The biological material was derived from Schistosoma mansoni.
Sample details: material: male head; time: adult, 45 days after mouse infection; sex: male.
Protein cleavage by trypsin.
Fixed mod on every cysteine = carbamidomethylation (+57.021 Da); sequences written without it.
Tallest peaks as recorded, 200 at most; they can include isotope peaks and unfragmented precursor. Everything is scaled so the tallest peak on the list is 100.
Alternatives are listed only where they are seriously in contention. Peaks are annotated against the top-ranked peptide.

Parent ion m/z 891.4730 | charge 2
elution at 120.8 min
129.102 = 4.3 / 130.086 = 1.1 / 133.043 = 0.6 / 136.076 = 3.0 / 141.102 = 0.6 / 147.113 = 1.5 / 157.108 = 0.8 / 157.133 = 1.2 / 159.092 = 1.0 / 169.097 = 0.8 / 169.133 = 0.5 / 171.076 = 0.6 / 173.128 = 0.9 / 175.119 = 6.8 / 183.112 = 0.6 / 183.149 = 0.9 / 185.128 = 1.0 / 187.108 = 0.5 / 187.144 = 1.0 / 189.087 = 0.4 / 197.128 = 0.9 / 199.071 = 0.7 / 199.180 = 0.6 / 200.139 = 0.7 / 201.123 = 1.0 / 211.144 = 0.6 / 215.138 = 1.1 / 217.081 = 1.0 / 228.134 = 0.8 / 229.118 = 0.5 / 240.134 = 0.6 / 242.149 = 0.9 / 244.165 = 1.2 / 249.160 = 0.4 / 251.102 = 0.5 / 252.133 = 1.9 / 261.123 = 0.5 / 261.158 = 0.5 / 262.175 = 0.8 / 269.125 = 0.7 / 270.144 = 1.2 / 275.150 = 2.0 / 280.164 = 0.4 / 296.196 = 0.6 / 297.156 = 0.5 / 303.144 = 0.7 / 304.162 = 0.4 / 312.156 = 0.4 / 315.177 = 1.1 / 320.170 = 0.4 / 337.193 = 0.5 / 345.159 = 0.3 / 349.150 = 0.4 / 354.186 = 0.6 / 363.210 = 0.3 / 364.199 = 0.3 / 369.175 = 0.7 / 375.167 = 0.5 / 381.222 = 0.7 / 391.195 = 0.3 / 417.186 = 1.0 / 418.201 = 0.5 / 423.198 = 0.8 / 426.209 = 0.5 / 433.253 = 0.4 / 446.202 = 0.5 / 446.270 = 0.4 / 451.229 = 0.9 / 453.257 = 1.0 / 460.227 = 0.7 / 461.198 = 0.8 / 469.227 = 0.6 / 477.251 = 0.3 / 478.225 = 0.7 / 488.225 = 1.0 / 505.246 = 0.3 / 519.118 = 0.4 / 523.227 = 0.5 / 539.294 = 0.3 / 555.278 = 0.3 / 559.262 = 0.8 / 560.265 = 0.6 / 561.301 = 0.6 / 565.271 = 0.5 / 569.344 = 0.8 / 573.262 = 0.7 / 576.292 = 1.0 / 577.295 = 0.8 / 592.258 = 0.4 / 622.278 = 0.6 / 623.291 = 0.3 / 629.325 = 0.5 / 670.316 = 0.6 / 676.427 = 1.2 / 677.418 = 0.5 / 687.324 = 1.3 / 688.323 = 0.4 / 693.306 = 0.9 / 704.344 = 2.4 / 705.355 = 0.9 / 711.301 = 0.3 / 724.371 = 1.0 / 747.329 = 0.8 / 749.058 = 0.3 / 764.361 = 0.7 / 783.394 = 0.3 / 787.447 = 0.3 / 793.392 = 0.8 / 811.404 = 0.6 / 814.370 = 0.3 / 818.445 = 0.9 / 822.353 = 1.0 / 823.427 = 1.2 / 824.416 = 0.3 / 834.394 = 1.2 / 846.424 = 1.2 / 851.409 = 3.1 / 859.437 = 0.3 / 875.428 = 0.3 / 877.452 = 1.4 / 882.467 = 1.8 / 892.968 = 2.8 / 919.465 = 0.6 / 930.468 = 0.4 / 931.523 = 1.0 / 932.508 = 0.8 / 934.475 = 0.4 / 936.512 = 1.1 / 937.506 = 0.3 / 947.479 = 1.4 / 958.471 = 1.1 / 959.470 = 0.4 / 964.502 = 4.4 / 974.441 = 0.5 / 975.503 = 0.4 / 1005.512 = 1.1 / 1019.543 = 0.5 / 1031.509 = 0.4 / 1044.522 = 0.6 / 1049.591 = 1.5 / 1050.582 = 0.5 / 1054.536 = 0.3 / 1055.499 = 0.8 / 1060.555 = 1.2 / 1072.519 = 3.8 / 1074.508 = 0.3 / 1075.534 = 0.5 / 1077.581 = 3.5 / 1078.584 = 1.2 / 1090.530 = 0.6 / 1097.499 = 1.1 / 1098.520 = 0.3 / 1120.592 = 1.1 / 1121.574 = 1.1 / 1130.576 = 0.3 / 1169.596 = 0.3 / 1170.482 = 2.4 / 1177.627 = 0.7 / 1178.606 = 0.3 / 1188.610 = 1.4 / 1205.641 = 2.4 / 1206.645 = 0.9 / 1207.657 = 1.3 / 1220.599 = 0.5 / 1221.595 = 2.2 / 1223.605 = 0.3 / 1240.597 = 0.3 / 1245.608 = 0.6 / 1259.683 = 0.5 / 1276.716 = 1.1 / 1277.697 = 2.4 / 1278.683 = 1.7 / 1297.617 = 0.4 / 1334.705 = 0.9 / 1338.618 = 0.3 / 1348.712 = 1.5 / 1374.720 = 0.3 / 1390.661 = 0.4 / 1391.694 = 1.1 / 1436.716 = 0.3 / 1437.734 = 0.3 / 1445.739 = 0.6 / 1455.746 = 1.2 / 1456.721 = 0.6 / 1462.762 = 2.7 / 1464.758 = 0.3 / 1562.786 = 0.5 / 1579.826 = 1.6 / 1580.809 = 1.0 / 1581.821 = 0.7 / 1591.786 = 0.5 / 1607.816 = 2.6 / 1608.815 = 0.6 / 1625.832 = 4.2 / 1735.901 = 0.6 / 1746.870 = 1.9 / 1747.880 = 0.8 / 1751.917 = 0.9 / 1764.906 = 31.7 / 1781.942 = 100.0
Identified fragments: 175.119 -> y1 +R | 304.162 -> y2 +E | 391.195 -> y3 +S | 478.225 -> y4 +S | 818.445 -> y7 +LQV | 931.523 -> y8 +L | 1277.697 -> y11 +AQF | 1348.712 -> y12 +A | 1462.762 -> y13 +N | 1625.832 -> y14 +Y | 320.170 -> b2 +RY | 505.246 -> b4 +NA | 576.292 -> b5 +A | 704.344 -> b6 +Q | 851.409 -> b7 +F | 426.209 -> b7(2+) | 964.502 -> b8 +L | 1077.581 -> b9 +L | 539.294 -> b9(2+) | 1205.641 -> b10 +Q | 1607.816 -> b14 | 157.108 -> y1-H2O | 461.198 -> y4-NH3 | 1259.683 -> y11-H2O | 1445.739 -> y13-NH3 | 303.144 -> b2-NH3 | 417.186 -> b3-NH3 | 488.225 -> b4-NH3 | 559.262 -> b5-NH3 | 687.324 -> b6-NH3 | 834.394 -> b7-NH3 | 947.479 -> b8-NH3 | 1060.555 -> b9-NH3 | 1188.610 -> b10-NH3 | 1374.720 -> b12-NH3 | 1049.591 -> a9 | 1579.826 -> a14 | 882.467 -> precursor-H2O(2+) | 349.150 -> internal-YNA | 136.076 -> imm Y | 560.265 -> b5-NH3 M+1 | 577.295 -> b5 M+1 | 688.323 -> b6-NH3 M+1 | 1078.584 -> b9 M+1 | 1206.645 -> b10 M+1 | 1207.657 -> b10 M+2 | 1608.815 -> b14 M+1
Ranked matches:
1) RYNAAQFLLQVSSER	90%
Modifications: none
Chemical formula: C78H124N24O24
Bond coverage: 14 of 14
Protein: Putative gelsolin (A0A3Q0KUI2)
Location: 218-232
Precursor neutral mass: 1780.931 Da
Residues whose order the peaks leave open: none